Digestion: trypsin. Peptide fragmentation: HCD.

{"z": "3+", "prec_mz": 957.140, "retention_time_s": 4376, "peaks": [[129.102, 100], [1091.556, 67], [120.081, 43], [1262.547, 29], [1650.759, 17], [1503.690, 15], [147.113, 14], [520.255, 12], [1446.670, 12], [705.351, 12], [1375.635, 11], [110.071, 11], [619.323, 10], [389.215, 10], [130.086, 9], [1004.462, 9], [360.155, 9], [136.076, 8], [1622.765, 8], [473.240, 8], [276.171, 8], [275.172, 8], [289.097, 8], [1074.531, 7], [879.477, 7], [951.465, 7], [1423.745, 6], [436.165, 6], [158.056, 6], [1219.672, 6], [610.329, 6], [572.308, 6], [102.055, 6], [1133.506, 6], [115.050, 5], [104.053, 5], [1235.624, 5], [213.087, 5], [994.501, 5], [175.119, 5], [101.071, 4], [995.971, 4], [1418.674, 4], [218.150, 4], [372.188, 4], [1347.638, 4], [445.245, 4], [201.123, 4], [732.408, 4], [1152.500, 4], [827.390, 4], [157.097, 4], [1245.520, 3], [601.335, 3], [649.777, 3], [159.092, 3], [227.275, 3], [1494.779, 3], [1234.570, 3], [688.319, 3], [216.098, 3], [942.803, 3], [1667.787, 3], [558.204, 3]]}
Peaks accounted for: Imm-E (102.055), Imm-M (104.053), Imm-F (120.081), y1-H2O+ (129.102), y1-NH3+ (130.086), y1+ (147.113), b1+ (158.056), y2-NH3+ (201.123), internal PD (213.087), y2+ (218.150), y3+ (275.172), internal FK (276.171), b2+ (289.097), internal PDF (360.155), y4-NH3+ (372.188), y4+ (389.215), b3+ (436.165), internal PDFI (473.240), y5+ (520.255), internal PSDEE (558.204), internal PDFIV (572.308), y11++ (610.329), y6+ (619.323), b11++ (688.319), b5+ (705.351), y7+ (732.408), y8+ (879.477), parent-NH3+++ (951.465), y9+ (994.501), b17++ (995.971), b8+ (1004.462), y10-NH3+ (1074.531), y10+ (1091.556), b9+ (1133.506), b10-NH3+ (1245.520), b10+ (1262.547), a11+ (1347.638), b11+ (1375.635), a12+ (1418.674), y13+ (1423.745), b12+ (1446.670), y14+ (1494.779), b13+ (1503.690), a14+ (1622.765), b14+ (1650.759)
Hits:
- (carb)-NMFIRPSDEELAGFKPDFIVMNGAK (90%)
PTMs: carbamylation on the N-terminus
Chemical formula: C128H197N33O38S2
Calculated mass: 2868.3939 Da
Bonds covered: 21 of 24
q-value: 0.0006
Measured neutral mass: 2868.398 Da
Order not fixed by the main ion series: I4-R5, P6-D8